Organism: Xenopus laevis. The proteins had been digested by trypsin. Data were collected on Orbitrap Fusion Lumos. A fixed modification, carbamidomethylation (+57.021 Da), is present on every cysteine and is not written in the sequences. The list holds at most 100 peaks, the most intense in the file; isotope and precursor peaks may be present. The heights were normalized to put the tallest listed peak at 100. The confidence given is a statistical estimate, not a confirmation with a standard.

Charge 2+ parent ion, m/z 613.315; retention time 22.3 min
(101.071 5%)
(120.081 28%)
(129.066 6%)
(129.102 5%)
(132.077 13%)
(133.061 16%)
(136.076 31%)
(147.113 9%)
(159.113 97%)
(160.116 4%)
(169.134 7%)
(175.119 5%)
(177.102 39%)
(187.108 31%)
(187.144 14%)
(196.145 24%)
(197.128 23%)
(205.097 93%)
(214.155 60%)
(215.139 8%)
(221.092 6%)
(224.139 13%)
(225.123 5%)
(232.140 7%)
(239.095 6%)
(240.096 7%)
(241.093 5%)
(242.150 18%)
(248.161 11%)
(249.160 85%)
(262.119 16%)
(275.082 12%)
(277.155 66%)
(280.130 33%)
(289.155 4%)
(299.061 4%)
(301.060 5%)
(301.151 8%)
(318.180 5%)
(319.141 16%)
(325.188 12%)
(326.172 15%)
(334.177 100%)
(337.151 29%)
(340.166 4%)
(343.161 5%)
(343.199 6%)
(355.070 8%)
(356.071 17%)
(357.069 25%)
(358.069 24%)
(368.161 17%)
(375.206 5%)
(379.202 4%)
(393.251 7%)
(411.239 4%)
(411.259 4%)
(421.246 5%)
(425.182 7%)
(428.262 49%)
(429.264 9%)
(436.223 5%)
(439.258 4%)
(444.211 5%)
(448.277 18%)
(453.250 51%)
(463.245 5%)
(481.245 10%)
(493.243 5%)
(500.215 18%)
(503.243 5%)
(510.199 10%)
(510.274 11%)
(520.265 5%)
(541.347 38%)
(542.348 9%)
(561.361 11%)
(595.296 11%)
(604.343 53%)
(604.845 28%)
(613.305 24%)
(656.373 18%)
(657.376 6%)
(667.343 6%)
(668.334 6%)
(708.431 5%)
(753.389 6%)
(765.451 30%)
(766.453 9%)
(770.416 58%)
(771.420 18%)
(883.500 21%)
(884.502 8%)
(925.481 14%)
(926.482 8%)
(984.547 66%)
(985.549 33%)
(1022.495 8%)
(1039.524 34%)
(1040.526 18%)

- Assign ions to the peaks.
  159.113 is a2, 1039.524 is y9, 187.108 is b2, 765.451 is y7, 120.081 is F immonium, 1040.526 is y9 M+1, 448.277 is y4, 925.481 is y8, 248.161 is y2, 561.361 is y5, 147.113 is y1, 766.453 is y7 M+1, 926.482 is y8 M+1, 301.151 is b3, 1022.495 is y9-NH3, 129.102 is y1-H2O, 520.265 is y9²⁺, 708.431 is y6, 463.245 is y8²⁺, 160.116 is a2 M+1

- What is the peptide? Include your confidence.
  * SVNCGFLSLTK, 99%

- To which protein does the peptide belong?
  Baculoviral IAP repeat-containing protein 5.1-B (birc5.1-b, Q4R1J6), residues 90 to 100.

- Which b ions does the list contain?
  b2 and b3.